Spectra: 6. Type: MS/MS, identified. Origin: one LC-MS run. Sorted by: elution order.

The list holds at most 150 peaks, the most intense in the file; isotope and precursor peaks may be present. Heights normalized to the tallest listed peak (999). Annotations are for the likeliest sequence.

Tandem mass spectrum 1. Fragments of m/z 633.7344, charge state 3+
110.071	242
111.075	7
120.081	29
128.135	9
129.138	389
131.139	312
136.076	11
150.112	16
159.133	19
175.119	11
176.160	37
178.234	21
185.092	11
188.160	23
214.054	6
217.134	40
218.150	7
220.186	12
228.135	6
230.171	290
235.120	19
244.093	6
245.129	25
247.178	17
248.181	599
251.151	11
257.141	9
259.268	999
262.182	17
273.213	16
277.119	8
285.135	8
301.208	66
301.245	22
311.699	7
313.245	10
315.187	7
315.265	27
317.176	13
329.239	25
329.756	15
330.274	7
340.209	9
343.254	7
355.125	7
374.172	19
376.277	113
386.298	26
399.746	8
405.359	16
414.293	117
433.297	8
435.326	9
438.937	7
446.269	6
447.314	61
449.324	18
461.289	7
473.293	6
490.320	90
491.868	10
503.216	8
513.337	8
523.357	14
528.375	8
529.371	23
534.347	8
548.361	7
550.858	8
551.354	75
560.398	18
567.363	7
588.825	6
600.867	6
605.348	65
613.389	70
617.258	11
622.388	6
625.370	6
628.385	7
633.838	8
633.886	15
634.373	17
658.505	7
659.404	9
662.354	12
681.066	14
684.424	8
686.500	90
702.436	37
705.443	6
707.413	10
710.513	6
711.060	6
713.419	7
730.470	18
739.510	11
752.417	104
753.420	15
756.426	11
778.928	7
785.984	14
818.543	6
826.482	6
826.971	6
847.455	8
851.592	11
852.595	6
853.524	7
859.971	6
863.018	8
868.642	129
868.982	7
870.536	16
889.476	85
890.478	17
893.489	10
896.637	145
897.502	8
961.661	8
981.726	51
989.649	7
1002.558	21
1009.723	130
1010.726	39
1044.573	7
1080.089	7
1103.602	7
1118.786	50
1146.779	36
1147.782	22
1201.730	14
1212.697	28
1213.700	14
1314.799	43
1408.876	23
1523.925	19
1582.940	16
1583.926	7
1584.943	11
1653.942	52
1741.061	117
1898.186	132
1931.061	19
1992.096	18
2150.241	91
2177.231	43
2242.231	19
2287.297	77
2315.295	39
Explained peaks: y1 = 376.28, y2 = 490.32, y3 = 605.35, y4 = 752.42, y5 = 889.48, y6 = 1002.56, y8 = 1212.70, b1 = 329.24, b2 = 686.50, b4 = 896.64, b5 = 1009.72, b6 = 1146.78, b8 = 1408.88, y2-17 = 473.29, a1 = 301.25, a2 = 658.51, a4 = 868.64, a5 = 981.73, a6 = 1118.79, parent = 1898.19, internal PILH = 461.29, immonium H = 110.07, immonium F = 120.08, whole tag = 230.17, reporter = 128.14, reporter = 129.14, reporter = 131.14, immonium H isotope = 111.08, y4 isotope = 753.42, y5 isotope = 890.48, b5 isotope = 1010.73, b6 isotope = 1147.78, y8 isotope = 1213.70
Top hit: (tmt)-VK(tmt)PILHFDNK(tmt) with an M+1 precursor (very strong, 99%)
Elemental formula: C81[13C]12H151N18[15N]3O20
Calculated mass: 1897.1758 Da
Explained intensity: 43%
Protein: Protein DegV (degV, P32436)
Location: 186-195

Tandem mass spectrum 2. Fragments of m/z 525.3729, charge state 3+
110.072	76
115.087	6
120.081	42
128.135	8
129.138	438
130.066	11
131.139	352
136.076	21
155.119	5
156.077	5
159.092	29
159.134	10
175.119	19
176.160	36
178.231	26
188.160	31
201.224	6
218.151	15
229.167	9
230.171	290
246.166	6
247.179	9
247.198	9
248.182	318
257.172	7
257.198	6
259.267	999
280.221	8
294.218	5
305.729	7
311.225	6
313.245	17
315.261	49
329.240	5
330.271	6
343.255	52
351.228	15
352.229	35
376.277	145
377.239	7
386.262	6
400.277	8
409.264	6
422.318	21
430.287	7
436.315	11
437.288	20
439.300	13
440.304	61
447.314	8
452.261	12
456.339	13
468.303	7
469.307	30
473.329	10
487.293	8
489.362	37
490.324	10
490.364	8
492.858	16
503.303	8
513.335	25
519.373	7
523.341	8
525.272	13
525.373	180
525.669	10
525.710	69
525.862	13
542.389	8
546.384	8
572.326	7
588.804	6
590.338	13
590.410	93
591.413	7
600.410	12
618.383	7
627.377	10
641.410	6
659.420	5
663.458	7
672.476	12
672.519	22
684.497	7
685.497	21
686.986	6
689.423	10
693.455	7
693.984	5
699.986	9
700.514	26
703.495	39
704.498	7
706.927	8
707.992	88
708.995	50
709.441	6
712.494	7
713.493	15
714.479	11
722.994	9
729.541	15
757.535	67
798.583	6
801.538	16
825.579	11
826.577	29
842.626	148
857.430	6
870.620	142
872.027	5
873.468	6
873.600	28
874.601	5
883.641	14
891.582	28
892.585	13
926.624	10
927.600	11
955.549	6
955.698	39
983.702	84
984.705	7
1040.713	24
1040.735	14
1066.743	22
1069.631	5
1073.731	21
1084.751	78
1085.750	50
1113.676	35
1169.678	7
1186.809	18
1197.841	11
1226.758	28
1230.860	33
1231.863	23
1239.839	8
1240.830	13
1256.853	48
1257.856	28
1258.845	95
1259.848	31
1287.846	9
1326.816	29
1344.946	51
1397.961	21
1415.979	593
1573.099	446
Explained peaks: y1 = 376.28, y2 = 489.36, y3 = 590.41, y4 = 703.50, y6 = 873.60, y7 = 1230.86, b1 = 343.26, b2 = 700.51, b3 = 757.54, b4 = 870.62, b5 = 983.70, b6 = 1084.75, b7 = 1197.84, y5-17^2+ = 400.28, b6-18 = 1066.74, a1 = 315.26, a2 = 672.52, a3 = 729.54, a4 = 842.63, parent = 1573.10, whole tag = 230.17, reporter = 128.14, reporter = 129.14, reporter = 131.14, y2 isotope = 490.36, y3 isotope = 591.41, y4 isotope = 704.50, y6 isotope = 874.60, b5 isotope = 984.71, b6 isotope = 1085.75, y7 isotope = 1231.86
Top hit: (tmt)-LK(tmt)GLITIK(tmt) with an M+1 precursor (very strong, 99%)
Elemental formula: C66[13C]12H140N13[15N]3O16
Calculated mass: 1572.0947 Da
Explained intensity: 40%
Protein: Inosine-5'-monophosphate dehydrogenase (guaB, P21879)
Location: 195-202

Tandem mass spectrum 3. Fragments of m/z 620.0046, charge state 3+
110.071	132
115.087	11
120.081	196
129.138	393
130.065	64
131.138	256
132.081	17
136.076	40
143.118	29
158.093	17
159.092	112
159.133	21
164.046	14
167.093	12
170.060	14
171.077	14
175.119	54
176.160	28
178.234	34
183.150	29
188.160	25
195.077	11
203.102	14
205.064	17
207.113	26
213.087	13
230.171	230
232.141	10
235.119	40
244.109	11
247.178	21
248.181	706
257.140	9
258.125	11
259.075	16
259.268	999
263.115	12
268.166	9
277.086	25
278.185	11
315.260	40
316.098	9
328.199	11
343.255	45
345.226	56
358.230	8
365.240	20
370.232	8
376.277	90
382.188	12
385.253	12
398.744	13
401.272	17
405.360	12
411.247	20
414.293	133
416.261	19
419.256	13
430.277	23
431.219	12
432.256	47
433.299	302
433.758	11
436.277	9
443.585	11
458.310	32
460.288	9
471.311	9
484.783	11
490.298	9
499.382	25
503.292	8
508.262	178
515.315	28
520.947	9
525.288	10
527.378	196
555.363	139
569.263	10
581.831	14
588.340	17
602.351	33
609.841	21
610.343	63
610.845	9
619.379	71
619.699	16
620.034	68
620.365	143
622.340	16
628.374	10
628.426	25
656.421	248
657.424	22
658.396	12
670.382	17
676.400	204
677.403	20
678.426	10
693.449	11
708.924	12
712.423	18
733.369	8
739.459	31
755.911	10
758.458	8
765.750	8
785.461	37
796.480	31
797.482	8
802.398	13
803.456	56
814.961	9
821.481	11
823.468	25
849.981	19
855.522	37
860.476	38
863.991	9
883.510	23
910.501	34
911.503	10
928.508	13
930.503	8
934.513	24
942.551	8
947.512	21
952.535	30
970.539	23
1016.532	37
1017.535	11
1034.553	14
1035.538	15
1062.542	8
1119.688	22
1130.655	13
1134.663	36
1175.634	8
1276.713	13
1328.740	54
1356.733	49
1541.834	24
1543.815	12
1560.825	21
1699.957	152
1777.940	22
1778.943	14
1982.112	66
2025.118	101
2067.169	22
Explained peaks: y1 = 376.28, y2 = 433.30, y4 = 676.40, y5 = 823.47, y6 = 910.50, b1 = 343.26, b2 = 414.29, b3 = 527.38, b4 = 656.42, b5 = 803.46, b6 = 860.48, b7 = 947.51, y3-17 = 602.35, b5-64 = 739.46, b6-64 = 796.48, b7-64 = 883.51, b8-64 = 970.54, b8-18 = 1016.53, a1 = 315.26, a3 = 499.38, a4 = 628.43, immonium F = 120.08, immonium W = 159.09, whole tag = 230.17, reporter = 129.14, reporter = 131.14, b4 isotope = 657.42, y4 isotope = 677.40, b6-64 isotope = 797.48, y6 isotope = 911.50, b8-18 isotope = 1017.54
Top hit: (tmt)-LAIEM(ox)GSSFGWGK(tmt) with an M+1 precursor (very strong, 99%)
Elemental formula: C79[13C]8H135N17[15N]2O23S
Calculated mass: 1855.9908 Da
Explained intensity: 38%
Protein: Transketolase (tkt, P45694)
Location: 611-623

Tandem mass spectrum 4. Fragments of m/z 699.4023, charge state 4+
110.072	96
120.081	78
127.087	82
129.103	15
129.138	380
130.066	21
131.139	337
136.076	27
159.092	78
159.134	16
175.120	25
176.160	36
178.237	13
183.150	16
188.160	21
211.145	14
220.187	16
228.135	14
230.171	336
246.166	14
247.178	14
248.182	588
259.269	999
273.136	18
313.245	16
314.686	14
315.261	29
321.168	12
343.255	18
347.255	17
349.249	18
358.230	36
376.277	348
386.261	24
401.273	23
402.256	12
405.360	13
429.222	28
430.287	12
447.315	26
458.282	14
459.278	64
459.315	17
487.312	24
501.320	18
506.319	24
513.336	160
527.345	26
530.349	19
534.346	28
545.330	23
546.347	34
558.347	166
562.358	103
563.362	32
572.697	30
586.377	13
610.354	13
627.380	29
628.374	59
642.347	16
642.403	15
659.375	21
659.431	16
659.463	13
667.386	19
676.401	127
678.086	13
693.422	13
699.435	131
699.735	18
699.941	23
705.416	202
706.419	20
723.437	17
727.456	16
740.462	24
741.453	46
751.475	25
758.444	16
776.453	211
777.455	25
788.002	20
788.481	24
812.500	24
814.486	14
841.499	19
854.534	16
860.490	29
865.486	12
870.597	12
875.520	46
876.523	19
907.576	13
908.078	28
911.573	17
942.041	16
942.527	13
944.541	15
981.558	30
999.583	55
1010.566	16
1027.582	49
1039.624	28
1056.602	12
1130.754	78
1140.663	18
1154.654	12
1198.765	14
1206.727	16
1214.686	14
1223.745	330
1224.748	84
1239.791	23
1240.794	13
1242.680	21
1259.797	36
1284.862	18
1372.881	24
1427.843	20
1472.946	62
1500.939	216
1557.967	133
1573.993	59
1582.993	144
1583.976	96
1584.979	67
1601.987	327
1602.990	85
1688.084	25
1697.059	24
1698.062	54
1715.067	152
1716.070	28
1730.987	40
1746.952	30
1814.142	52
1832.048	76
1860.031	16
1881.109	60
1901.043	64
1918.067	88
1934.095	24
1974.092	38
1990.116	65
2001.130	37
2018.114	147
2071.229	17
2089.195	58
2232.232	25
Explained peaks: y1 = 376.28, y2 = 562.36, y3 = 676.40, y15 = 1918.07, b1 = 358.23, b2 = 459.28, b3 = 558.35, b4 = 705.42, b5 = 776.45, b6 = 875.52, b14 = 1746.95, b17 = 2018.11, y2-17 = 545.33, y3-17 = 659.38, y15-17 = 1901.04, b5-18 = 758.44, b7-18 = 944.54, a3 = 530.35, a17 = 1990.12, immonium F = 120.08, immonium W = 159.09, whole tag = 230.17, reporter = 129.14, reporter = 131.14, y2 isotope = 563.36, b4 isotope = 706.42, b5 isotope = 777.46, b6 isotope = 876.52
Top hit: (tmt)-QTVFAVSTSETRPILTGVNWK(tmt) with an M+2 precursor (very strong, 99%)
Elemental formula: C121[13C]8H208N30[15N]2O36
Calculated mass: 2791.5638 Da
Explained intensity: 33%
Protein: Beta sliding clamp (dnaN, P05649)
Location: 148-168

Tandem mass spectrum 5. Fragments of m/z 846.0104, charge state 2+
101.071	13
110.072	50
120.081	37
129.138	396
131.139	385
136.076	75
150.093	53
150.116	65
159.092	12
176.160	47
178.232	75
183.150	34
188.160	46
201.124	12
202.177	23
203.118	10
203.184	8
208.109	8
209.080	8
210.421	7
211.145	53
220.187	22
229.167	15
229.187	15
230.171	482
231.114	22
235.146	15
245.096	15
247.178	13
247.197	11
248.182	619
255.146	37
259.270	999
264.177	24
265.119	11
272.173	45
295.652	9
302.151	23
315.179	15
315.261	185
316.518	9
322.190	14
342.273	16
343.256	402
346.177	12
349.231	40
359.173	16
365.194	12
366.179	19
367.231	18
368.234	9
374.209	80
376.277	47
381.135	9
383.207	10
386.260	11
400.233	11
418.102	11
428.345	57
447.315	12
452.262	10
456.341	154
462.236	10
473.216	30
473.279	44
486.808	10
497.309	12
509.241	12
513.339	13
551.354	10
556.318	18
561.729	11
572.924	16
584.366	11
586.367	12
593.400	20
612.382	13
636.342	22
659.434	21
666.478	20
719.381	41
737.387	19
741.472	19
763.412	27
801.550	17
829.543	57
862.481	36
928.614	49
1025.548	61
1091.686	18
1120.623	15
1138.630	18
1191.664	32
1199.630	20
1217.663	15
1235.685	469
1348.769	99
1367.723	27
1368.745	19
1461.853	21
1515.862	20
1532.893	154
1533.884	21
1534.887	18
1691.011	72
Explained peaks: y2 = 272.17, y3 = 400.23, y6 = 763.41, y7 = 862.48, y8 = 1025.55, y9 = 1138.63, y10 = 1235.69, y11 = 1348.77, b1 = 343.26, b2 = 456.34, b4 = 666.48, b5 = 829.54, b6 = 928.61, y2-17 = 255.15, y3-17 = 383.21, y9-18 = 1120.62, a1 = 315.26, a2 = 428.35, a5 = 801.55, parent = 1691.01, internal PLY = 374.21, internal PLYV = 473.28, internal PLYVY = 636.34, internal PLYVYT = 737.39, immonium Q = 101.07, immonium Y = 136.08, whole tag = 230.17, reporter = 129.14, reporter = 131.14
Top hit: (tmt)-LIPLYVYTVQPR (very strong, 99%)
Elemental formula: C79[13C]4H132N17[15N]O19
Calculated mass: 1690.0021 Da
Explained intensity: 51%
Protein: Putative sporulation-specific glycosylase YdhD (ydhD, O05495)
Location: 44-55

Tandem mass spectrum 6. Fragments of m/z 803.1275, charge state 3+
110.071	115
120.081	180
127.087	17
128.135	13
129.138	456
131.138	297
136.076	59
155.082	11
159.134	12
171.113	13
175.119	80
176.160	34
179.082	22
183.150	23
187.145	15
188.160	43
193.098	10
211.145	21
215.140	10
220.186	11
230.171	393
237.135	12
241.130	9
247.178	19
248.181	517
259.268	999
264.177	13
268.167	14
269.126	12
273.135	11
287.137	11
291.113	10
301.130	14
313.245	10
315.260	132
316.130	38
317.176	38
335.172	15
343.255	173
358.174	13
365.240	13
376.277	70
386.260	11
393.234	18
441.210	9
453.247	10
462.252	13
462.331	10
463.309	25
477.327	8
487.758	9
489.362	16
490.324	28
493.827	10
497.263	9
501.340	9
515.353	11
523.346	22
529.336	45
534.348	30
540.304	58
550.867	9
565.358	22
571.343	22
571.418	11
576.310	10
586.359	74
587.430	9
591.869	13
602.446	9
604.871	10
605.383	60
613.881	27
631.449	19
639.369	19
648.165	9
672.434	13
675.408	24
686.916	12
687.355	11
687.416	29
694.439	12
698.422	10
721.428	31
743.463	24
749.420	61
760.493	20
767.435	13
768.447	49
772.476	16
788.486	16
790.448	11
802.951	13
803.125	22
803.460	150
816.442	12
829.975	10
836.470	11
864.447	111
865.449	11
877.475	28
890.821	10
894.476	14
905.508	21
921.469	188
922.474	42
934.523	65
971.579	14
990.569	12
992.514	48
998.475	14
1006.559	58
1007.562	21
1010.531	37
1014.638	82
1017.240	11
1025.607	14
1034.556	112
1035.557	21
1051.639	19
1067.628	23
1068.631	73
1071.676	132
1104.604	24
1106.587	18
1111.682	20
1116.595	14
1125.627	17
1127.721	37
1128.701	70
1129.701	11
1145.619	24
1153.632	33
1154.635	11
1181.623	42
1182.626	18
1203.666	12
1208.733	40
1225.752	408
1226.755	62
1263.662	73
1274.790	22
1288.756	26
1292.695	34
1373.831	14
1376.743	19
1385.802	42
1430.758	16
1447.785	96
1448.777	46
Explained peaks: y1 = 175.12, y3 = 631.45, y4 = 760.49, y7 = 1071.68, y8 = 1128.70, y9 = 1225.75, y10^2+ = 686.92, y11^2+ = 743.46, b1 = 343.26, b2 = 529.34, b3 = 586.36, b4 = 749.42, b5 = 864.45, b6 = 921.47, b7 = 1034.56, b8 = 1181.62, y2-17 = 515.35, y8-17 = 1111.68, y9-17 = 1208.73, y9-17^2+ = 604.87, a1 = 315.26, a2 = 501.34, a4 = 721.43, a7 = 1006.56, a8 = 1153.63, internal PTIEV = 540.30, immonium F = 120.08, immonium Y = 136.08, whole tag = 230.17, reporter = 128.14, reporter = 129.14, reporter = 131.14, y10^2+ isotope = 687.42, b5 isotope = 865.45, b6 isotope = 922.47, a7 isotope = 1007.56, b7 isotope = 1035.56, y8 isotope = 1129.70, a8 isotope = 1154.64, b8 isotope = 1182.63, y9 isotope = 1226.76
Top hit: (tmt)-LWGYN(deam)GLFPGPTIEVK(tmt)R with an M+1 precursor (strong, 90%)
Elemental formula: C109[13C]8H178N24[15N]2O28
Calculated mass: 2405.3513 Da
Explained intensity: 47%
Protein: Laccase (cotA, P07788)
Location: 48-64

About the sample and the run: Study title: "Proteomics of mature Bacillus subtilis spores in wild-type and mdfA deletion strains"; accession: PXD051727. The sample material stems from Bacillus subtilis PY79. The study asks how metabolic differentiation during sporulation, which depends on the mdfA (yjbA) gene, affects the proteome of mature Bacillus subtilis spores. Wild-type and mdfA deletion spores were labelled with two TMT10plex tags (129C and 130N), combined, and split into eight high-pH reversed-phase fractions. Sample details: strain: PY79; material: mature spores; extract: high pH reversed-phase peptide fraction; fraction: 8. Cleaved with trypsin. Spectrometer: Orbitrap Fusion.